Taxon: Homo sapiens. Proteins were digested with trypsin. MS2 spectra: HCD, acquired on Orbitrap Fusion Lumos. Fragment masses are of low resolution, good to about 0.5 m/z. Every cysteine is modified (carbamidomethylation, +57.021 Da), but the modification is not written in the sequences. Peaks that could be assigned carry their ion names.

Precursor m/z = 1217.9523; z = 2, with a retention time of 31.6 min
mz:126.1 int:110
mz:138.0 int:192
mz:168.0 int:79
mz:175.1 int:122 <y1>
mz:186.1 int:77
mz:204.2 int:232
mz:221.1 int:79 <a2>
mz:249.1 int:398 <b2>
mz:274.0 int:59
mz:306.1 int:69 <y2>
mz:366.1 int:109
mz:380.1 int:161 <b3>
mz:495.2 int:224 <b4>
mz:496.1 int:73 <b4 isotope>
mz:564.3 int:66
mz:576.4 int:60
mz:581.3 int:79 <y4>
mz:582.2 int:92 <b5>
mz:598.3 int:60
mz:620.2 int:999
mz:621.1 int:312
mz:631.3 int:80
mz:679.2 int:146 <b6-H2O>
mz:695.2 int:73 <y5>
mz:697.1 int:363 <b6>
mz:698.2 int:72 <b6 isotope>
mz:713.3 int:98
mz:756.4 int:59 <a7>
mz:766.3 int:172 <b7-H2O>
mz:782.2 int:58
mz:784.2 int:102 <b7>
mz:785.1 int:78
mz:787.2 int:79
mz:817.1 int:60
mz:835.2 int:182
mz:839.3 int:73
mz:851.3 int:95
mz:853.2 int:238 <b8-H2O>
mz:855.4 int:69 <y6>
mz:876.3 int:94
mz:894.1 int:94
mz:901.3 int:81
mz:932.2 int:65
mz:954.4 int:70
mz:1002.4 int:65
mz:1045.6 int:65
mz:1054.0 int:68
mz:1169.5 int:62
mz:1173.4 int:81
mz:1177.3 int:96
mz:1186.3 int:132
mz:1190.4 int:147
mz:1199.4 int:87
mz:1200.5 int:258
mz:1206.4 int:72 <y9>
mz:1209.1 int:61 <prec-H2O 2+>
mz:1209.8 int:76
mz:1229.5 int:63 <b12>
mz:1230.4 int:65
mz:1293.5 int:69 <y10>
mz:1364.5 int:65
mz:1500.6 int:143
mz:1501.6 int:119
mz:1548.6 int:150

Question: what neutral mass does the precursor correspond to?
Take the m/z, subtract 1.00728, multiply what remains by 2, and you get 2433.890 Da.

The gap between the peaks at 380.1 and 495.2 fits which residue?
The match is aspartate (D): gap 115.1, residue mass 115.0.

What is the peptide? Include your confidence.
1. (pyro)-QHMDSDSSPSSSSTYCNQM(ox)MR (probable)
2. (pyro)-QHMDSDSSPSSSSTYCNQMM(ox)R (outside chance)
These differ only in where the modification sits.

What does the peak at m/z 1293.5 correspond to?
Peak at m/z 1293.5, assigned y10: the last 10 residues (SSTYCNQMMR), charge 1+.